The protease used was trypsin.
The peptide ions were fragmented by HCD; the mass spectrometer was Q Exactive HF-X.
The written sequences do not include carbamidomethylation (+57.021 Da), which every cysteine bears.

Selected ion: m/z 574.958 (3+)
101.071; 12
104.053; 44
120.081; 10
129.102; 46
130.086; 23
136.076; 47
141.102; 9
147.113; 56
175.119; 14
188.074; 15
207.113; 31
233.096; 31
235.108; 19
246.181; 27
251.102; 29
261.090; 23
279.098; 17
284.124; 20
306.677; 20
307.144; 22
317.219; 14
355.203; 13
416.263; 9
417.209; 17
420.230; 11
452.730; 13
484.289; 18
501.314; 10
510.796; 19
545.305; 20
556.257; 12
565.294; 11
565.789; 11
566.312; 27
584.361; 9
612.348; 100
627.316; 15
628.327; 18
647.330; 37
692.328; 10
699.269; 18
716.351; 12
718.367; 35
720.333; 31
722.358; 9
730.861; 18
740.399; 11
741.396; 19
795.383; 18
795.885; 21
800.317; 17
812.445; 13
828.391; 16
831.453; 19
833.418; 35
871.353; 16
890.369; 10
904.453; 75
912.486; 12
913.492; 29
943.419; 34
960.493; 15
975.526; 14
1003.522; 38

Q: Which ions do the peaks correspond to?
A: imm Q (101.071), y1-H2O (129.102), y1-NH3 (130.086), imm Y (136.076), y1 (147.113), int(PAD) (284.124), b5^2 (306.677), y2 (307.144), b6^2 (355.203), y3 (420.230), b4 (484.289), y10^2 (556.257), b5 (612.348), y7 (828.391), y8 (943.419)

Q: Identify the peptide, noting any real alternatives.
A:
  IRDVQPADSGTYLCK [high]
Probably mixed in: MEENEKELAACQLR, 3+, precursor 574.27. Ions: y1 (175.119), b2 (261.090), y3 (416.263), y5 (647.330), y6 (718.367), y7 (831.453), y8 (960.493)